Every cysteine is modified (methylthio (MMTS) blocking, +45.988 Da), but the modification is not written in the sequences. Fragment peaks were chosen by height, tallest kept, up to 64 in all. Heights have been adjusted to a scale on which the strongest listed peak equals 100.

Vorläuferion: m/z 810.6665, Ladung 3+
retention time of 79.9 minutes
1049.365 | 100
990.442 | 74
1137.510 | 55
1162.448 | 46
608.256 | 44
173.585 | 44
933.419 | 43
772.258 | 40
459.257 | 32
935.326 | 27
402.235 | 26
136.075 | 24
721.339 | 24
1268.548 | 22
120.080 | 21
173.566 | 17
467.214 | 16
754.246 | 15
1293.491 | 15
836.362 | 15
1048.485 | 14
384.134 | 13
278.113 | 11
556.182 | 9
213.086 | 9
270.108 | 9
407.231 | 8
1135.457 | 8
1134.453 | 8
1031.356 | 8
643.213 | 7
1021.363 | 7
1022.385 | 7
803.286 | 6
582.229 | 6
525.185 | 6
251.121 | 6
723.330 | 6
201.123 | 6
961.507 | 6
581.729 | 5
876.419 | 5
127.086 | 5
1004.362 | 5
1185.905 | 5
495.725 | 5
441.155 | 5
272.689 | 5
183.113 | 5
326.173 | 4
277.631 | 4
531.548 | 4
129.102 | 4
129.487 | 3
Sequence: DMHGDSEYNIMFGPDICGPGTK, firm, 99%
Share of listed intensity explained: 82% | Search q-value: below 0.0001 | Protein's organism: Mus musculus | Order taken from the database: D1-H3, P19-K22
Peak identities:
402.235 y4
459.257 y5 +G
608.256 y6 +C
721.339 y7 +I
836.362 y8 +D
933.419 y9 +P
467.214 y9^2
990.442 y10 +G
495.725 y10^2
1137.510 y11 +F
1268.548 y12 +M
384.134 b3 +DMH
441.155 b4 +G
556.182 b5 +D
643.213 b6 +S
772.258 b7 +E
935.326 b8 +Y
1049.365 b9 +N
525.185 b9^2
1162.448 b10 +I
581.729 b10^2
1293.491 b11 +M
129.102 y1-18
754.246 b7-18
1031.356 b9-18
1134.453 a10
213.086 int. PD
270.108 int. GPD
278.113 int. YN
326.173 int. PDI
120.080 imm(F)
136.075 imm(Y)
582.229 b10^2 isotope
1135.457 a10 isotope

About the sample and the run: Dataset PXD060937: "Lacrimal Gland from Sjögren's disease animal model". Sample species: Mus musculus. Conditions of this sample: material: lacrimal gland; strain: NOR/LtJ (NOD-derived); health: Sjögren's disease model (dry eye); time: 38 weeks of age; extract: urea lysate, S-Trap tryptic digest. Proteins were subjected to digestion with trypsin. Which instrument and fragmentation? Orbitrap Fusion ETD and HCD.